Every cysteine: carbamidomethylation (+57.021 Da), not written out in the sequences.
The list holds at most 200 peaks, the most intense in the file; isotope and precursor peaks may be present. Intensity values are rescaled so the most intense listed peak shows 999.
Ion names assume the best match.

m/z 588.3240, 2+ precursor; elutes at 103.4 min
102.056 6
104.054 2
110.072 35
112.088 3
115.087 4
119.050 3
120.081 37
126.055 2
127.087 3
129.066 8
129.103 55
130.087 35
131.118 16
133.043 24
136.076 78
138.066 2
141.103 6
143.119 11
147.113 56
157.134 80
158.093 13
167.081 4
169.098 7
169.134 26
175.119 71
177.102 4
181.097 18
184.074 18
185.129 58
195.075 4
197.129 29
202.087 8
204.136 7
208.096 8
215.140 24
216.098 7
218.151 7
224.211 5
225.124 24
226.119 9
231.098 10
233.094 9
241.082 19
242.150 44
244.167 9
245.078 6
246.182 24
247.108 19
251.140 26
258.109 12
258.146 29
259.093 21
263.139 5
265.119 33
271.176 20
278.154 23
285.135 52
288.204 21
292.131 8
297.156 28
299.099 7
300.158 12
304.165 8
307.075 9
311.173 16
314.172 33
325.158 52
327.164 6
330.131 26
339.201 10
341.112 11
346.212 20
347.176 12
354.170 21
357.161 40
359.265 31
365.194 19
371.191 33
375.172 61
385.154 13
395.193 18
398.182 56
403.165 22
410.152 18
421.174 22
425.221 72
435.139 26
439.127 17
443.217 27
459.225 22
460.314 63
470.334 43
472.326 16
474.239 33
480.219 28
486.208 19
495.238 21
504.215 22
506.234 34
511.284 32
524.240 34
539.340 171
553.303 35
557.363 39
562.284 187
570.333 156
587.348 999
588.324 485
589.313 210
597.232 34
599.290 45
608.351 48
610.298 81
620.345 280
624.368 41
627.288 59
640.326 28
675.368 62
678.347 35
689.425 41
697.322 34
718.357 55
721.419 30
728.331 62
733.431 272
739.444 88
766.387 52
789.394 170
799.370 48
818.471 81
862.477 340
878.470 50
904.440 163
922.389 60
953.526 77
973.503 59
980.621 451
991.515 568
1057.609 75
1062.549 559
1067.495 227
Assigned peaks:
- y1, 147.113
- y2, 246.182
- y3, 359.265
- y4, 460.314
- y5, 620.345
- y6, 733.431
- y7, 862.477
- y8, 991.515
- y9, 1062.549
- b2, 185.129
- b3, 314.172
- b4, 443.217
- y1-18, 129.103
- y1-17, 130.087
- y8-18, 973.503
- b7-18, 799.370
- a2, 157.134
- p^2, 588.324
- int. AEE, 330.131
- int. LCT-18, 357.161
- int. LCT, 375.172
- int. ELC-18, 385.154
- int. ELC, 403.165
- int. CTLV, 474.239
- int. ELCT, 504.215
- immonium E, 102.056
- immonium C(cam), 133.043
Putative IDs:
#1 LAEELCTLVK	99%
Mods: only the fixed ones
Formula: C51H90N12O17S
Matched intensity: 37%
Bonds covered: 9 of 9
Likely interfering peptide: IQEYCYDNIHFMK (3+), giving b2 242.150, y2 278.154, b3 371.191, y3 425.221, y4 562.284, y5 675.368, y7 904.440, y8 1067.495

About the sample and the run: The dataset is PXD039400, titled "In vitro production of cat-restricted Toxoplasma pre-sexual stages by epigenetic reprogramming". Organisms in this study: Homo sapiens and Toxoplasma gondii RH. Experimental condition: strain: RH AP2XII-1 mAID / AP2XI-2 mAID; material: infected human foreskin fibroblast cells; genotype: AP2XII-1 and AP2XI-2 conditional double knockdown (auxin-inducible degron); treatment: indole-3-acetic acid (AP2 depletion); time: 48 h; medium: DMEM with 10% fetal bovine serum. Proteolysis was carried out with trypsin. These spectra were measured on Q Exactive HF.